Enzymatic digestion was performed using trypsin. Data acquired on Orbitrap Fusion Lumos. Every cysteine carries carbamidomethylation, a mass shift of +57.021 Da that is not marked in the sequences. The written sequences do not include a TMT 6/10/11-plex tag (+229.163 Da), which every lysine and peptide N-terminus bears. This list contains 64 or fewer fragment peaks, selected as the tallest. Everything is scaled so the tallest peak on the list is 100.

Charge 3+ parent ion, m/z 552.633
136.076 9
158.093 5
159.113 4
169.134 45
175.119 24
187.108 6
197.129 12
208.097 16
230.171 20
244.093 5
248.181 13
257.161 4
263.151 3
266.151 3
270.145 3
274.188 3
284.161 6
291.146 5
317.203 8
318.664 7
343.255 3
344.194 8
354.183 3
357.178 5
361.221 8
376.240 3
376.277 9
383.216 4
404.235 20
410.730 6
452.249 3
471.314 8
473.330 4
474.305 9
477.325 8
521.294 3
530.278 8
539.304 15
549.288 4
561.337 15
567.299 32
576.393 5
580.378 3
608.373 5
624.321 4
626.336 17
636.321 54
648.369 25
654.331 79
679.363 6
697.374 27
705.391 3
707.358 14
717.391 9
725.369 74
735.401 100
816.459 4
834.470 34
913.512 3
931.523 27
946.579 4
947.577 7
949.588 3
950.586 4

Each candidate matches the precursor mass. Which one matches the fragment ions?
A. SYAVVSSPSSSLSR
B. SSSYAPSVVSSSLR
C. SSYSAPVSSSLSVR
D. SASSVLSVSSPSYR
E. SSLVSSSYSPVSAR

Chosen: C (SSYSAPVSSSLSVR). Matched b and y ions stand at 5 for A, 9 for B, 14 for C, 2 for D and 3 for E.

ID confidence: secure, 99%
Fragment assignments:
136.076  Imm-Y
158.093  y1-NH3
159.113  int. VS-CO
169.134  int. PV-CO
175.119  y1
187.108  int. VS
197.129  int. PV
230.171  whole tag
257.161  y2-NH3
266.151  int. PVS-H2O
274.188  y2
284.161  int. PVS
317.203  b1
344.194  y3-NH3
361.221  y3
376.240  a2
404.235  b2
474.305  y4
539.304  a3
549.288  b3-H2O
561.337  y5
567.299  b3
626.336  a4
636.321  b4-H2O
648.369  y6
654.331  b4
697.374  a5
707.358  b5-H2O
717.391  y7-H2O
725.369  b5
735.401  y7
816.459  y8-H2O
834.470  y8
913.512  y9-H2O
931.523  y9